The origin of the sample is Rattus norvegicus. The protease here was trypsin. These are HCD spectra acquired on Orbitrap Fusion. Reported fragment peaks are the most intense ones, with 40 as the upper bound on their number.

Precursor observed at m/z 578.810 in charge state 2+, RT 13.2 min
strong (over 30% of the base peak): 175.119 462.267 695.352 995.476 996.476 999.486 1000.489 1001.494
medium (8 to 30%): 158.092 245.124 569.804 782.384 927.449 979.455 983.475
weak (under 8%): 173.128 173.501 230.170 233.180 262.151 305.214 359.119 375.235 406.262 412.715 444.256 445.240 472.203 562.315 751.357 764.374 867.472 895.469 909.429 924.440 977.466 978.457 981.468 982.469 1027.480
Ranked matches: {"(+304.21)-TSSDSISR": 0.98}
Chemical formula: C40[13C]7H82N12[15N]2O19
Calculated mass: 1155.6056 Da
Bonds covered: 5 of 7
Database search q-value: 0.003
Neutral mass: 1155.605 Da
Fragment assignments: 462.267 = y4, 695.352 = b4, 175.119 = y1, 782.384 = b5, 245.124 = y2-NH3, 569.804 = parent-H2O^2, 158.092 = y1-NH3, 895.469 = b6, 764.374 = b5-H2O, 406.262 = b1, 262.151 = y2, 444.256 = y4-H2O, 751.357 = y7, 867.472 = a6, 305.214 = whole tag, 562.315 = b3-H2O, 445.240 = y4-NH3, 375.235 = y3